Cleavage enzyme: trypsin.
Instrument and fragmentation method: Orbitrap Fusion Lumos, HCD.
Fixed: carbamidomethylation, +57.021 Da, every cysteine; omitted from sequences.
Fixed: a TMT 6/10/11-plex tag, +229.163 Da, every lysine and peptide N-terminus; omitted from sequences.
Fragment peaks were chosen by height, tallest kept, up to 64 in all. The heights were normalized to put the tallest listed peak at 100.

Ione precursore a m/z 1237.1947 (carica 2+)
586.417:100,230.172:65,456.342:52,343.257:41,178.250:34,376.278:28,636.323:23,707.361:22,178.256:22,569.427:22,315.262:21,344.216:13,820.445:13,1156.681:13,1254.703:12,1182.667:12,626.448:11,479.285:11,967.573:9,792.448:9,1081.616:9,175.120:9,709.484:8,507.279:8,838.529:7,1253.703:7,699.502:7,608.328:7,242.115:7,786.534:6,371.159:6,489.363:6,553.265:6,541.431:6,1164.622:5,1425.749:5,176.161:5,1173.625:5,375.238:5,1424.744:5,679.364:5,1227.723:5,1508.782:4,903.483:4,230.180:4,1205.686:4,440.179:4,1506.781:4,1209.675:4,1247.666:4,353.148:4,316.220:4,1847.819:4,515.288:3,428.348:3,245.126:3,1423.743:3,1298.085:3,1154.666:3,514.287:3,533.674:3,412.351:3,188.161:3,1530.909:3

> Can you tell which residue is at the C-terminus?
K = lysine.

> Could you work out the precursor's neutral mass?
2472.375 Da [(m/z − 1.00728) × 2].

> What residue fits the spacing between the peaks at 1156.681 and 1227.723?
The residue matching the gap of 71.042 is alanine (A), residue mass 71.037.

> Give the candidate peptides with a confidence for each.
{"ILIGM(+15.99)EENTAPGSESIPLK": "almost certain, 99%"}

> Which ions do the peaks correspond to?
- cleaved tag, 230.172
- PGS internal, 242.115
- a1, 315.262
- b1, 343.257
- PGSE internal, 371.159
- y1, 376.278
- a2, 428.348
- b2, 456.342
- y2, 489.363
- a3, 541.431
- b3, 569.427
- y3, 586.417
- b4, 626.448
- y4, 699.502
- b5-CH4SO, 709.484
- y5, 786.534
- b6-CH4SO, 838.529
- b7-CH4SO, 967.573
- b8-CH4SO, 1081.616
- y9, 1156.681
- b9-CH4SO, 1182.667
- y10, 1227.723
- b10-CH4SO, 1253.703

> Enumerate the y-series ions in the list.
y1, y2, y3, y4, y5, y9 and y10.